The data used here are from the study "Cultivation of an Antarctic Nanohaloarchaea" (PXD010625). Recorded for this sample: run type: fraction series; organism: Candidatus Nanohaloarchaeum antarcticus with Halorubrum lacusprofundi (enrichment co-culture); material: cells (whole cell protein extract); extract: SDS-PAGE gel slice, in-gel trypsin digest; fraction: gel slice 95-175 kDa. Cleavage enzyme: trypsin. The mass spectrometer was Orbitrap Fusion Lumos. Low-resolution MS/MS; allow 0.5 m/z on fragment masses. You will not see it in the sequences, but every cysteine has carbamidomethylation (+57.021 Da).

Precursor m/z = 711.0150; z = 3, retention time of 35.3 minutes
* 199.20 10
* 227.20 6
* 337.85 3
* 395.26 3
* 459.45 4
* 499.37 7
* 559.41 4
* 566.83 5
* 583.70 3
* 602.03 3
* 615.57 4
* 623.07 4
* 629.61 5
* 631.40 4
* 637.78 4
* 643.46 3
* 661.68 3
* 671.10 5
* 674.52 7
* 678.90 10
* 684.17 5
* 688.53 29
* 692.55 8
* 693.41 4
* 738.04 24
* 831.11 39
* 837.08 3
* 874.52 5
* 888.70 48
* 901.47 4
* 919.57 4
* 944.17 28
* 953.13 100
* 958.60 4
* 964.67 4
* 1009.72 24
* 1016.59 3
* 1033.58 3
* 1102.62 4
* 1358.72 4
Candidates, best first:
1. LLEDWVNEVDEDRITER, probability 0.99
Chemical formula: C91H143N25O34 | Theoretical neutral mass: 2130.0229 Da | Mass error: +0.1 ppm | Share of listed intensity explained: 76% | Bond coverage: 11 of 16
Identified fragments:
y5 674.52
y5^2 337.85
y6^2 +D 395.26
y8 +DE 1033.58
y9^2 +V 566.83
y10^2 +E 631.40
y11^2 +N 688.53
y12^2 +V 738.04
y13^2 +W 831.11
y14^2 +D 888.70
y15^2 +E 953.13
y16^2 +L 1009.72
b2 +LL 227.20
y7-17 901.47
y15-18^2 944.17
a2 199.20